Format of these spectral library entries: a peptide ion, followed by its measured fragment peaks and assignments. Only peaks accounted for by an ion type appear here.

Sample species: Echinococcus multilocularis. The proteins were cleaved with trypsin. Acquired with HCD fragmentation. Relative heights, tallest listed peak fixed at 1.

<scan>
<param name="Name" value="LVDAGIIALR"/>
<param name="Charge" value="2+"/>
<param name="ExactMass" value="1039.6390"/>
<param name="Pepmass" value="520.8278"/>
<mz_values>72.082 86.097 101.071 112.087 129.066 143.118 157.133 158.092 159.077 171.113 175.119 185.128 185.165 187.071 187.108 213.160 215.103 242.150 244.093 271.176 284.198 288.204 328.187 342.214 355.235 357.177 359.241 455.298 472.325 585.409 642.430 713.467 811.471 828.494 927.564</mz_values>
<intensity_values>0.30 1.00 0.03 0.01 0.02 0.03 0.02 0.03 0.03 0.03 0.19 0.03 0.88 0.02 0.02 0.20 0.03 0.03 0.06 0.03 0.02 0.03 0.11 0.03 0.02 0.07 0.06 0.01 0.14 0.05 0.21 0.24 0.02 0.60 0.05</intensity_values>
<label>"imm(V)" "imm(L/I)" "int(AG-CO)" "imm(R-NH3)" "int(AG)" "int(GI-CO)" "int(IA-CO)" "y(1)-NH3" "int(DA-CO)" "int(GI)" "y(1)" "int(IA)" "a(2)" "int(DA)" "int(VD-CO)" "b(2)" "int(VD)" "int(AGI)" "int(DAG)" "y(2)-NH3" "int(GII)" "y(2)" "b(3)" "y(3)-NH3" "int(AGII)" "int(DAGI)" "y(3)" "y(4)-NH3" "y(4)" "y(5)" "y(6)" "y(7)" "y(8)-NH3" "y(8)" "y(9)"</label>
</scan>
Estimated probability: 99%

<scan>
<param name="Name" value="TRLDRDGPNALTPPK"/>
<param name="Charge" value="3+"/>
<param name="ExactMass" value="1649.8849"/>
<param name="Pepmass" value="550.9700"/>
<mz_values>129.102 130.086 147.113 171.113 226.154 241.130 244.166 341.218 379.200 486.262 513.261 548.779 605.321 646.838 655.846</mz_values>
<intensity_values>1.00 0.28 0.38 0.09 0.15 0.06 0.60 0.67 0.18 0.14 0.21 0.60 0.67 0.80 0.78</intensity_values>
<label>"y(1)-H2O" "y(1)-NH3" "y(1)" "y(3)²⁺" "y(2)-H2O" "b(2)-NH3" "y(2)" "y(3)" "b(6)²⁺" "b(4)" "b(9)²⁺" "b(10)²⁺" "b(11)²⁺" "b(12)-H2O²⁺" "b(12)²⁺"</label>
</scan>
Estimated probability: 99%

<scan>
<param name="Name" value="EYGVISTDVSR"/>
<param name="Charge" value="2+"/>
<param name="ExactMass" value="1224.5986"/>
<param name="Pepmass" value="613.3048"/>
<mz_values>86.097 102.055 112.087 136.076 175.119 201.124 265.118 275.103 293.112 332.124 350.135 361.220 431.191 476.243 577.293 604.308 664.326 759.400 777.409 933.498</mz_values>
<intensity_values>0.64 0.10 0.09 0.47 0.47 0.10 0.50 0.49 0.09 0.11 0.18 0.29 0.11 0.10 0.20 0.08 0.83 0.08 1.00 0.42</intensity_values>
<label>"imm(L/I)" "a(1)" "imm(R-NH3)" "imm(Y)" "y(1)" "int(IS)" "a(2)" "b(2)-H2O" "b(2)" "b(3)-H2O" "b(3)" "y(3)" "b(4)-H2O" "y(4)" "y(5)" "prec-H2O²⁺" "y(6)" "y(7)-H2O" "y(7)" "y(9)"</label>
</scan>
Estimated probability: 99%